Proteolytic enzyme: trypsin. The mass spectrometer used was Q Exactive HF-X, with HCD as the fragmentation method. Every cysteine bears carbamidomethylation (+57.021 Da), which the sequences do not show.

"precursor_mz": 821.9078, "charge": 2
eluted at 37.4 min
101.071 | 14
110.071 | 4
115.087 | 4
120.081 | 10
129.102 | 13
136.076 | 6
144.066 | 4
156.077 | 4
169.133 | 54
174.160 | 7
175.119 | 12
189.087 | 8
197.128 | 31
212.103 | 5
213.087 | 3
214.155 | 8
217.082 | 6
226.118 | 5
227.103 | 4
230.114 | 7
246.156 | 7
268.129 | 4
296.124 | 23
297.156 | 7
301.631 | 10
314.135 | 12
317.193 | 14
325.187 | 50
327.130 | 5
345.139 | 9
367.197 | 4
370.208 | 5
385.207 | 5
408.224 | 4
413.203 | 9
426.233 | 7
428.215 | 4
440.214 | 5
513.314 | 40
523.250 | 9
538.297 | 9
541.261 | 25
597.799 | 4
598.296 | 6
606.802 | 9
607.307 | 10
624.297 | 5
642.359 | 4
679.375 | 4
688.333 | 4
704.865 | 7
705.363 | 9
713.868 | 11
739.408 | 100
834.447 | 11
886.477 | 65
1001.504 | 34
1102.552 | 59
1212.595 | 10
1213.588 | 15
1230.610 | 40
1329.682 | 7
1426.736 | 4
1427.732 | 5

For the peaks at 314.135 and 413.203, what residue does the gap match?
Observed 99.068, residue mass 99.068, matched to valine (V).

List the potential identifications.
  DTPVQTDFPEPVAAR, probability 99%

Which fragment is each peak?
101.071: imm Q; 120.081: imm F; 169.133: internal PV-CO; 175.119: y1; 189.087: a2; 197.128: internal PV; 212.103: internal QT-H2O; 217.082: b2; 227.103: internal PE; 230.114: internal QT; 246.156: y2; 296.124: b3-H2O; 314.135: b3; 317.193: y3; 325.187: internal PVQ; 327.130: internal QTD-H2O; 345.139: internal QTD; 370.208: y7++; 385.207: a4; 413.203: b4; 426.233: internal TPVQ; 513.314: y5; 523.250: b5-H2O; 541.261: b5; 606.802: y11-H2O++; 607.307: y11-H2O++ 13C; 624.297: b6-H2O; 642.359: y6; 688.333: internal PVQTDF; 704.865: y13-H2O++; 705.363: y13-NH3++; 713.868: y13++; 739.408: y7; 886.477: y8; 1001.504: y9; 1102.552: y10; 1212.595: y11-H2O; 1213.588: y11-NH3; 1230.610: y11; 1329.682: y12; 1426.736: y13; 1427.732: y13 13C